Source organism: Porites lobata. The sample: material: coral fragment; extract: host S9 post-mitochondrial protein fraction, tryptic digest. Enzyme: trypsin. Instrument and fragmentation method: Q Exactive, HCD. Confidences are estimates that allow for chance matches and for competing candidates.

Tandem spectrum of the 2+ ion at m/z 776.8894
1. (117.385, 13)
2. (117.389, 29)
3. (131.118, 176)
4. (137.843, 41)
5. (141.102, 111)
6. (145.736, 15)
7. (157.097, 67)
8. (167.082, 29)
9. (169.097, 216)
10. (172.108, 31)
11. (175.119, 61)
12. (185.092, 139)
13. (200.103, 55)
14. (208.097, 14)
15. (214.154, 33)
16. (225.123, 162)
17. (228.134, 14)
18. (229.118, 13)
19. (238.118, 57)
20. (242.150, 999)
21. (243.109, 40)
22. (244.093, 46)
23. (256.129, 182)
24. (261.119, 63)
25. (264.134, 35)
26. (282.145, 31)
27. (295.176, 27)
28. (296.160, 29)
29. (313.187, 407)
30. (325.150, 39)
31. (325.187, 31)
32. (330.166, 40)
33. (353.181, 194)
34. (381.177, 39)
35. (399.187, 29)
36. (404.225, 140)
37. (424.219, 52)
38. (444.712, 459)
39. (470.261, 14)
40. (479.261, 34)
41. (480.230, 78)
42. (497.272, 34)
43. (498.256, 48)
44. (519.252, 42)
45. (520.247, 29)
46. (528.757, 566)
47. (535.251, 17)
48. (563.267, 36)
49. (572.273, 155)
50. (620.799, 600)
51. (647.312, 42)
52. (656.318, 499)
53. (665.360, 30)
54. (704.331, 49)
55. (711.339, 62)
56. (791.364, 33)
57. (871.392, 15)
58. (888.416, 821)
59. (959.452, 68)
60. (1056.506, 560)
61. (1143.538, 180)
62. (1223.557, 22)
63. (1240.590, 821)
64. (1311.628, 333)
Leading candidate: IQAPSPAPSGQDTQR
Confidence: 99%
Modifications: none
Formula: C64H105N21O24
Theoretical neutral mass: 1551.7641 Da
Matched intensity: 92%
Bond coverage: 12 of 14
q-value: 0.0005
Neutral mass: 1551.764 Da
Cleavage: one end was not made by the enzyme
Stretches of unproven order: I1-Q2, T13-Q14
Labelled peaks:
* 242.15 = b_2
* 1240.59 = y_12
* 888.42 = y_8
* 620.80 = y_12²⁺
* 528.76 = y_10²⁺
* 1056.51 = y_10
* 656.32 = y_13²⁺
* 444.71 = y_8²⁺
* 313.19 = b_3
* 1311.63 = y_13
* 169.10 = internal AP
* 353.18 = internal APSP
* 256.13 = internal APS
* 1143.54 = y_11
* 225.12 = b_2-NH3
* 572.27 = y_11²⁺
* 404.23 = y_3
* 185.09 = internal PS
* 141.10 = internal AP-CO
* 480.23 = y_9²⁺
* 959.45 = y_9
* 157.10 = internal PS-CO
* 711.34 = y_14-H2O²⁺
* 175.12 = y_1
* 238.12 = internal APS-H2O
* 200.10 = internal QA
* 704.33 = y_6
* 244.09 = internal QD
* 647.31 = y_5
* 519.25 = y_4
* 563.27 = y_11-H2O²⁺
* 264.13 = internal PSP-H2O
* 497.27 = b_5
* 479.26 = b_5-H2O
* 791.36 = y_7
* 214.15 = a_2
* 172.11 = internal QA-CO
* 282.15 = internal PSP
* 665.36 = b_7
* 296.16 = b_3-NH3
* 520.25 = y_10-NH3²⁺
* 167.08 = internal PS-H2O
* 295.18 = b_3-H2O
* 1223.56 = y_12-NH3
* 871.39 = y_8-NH3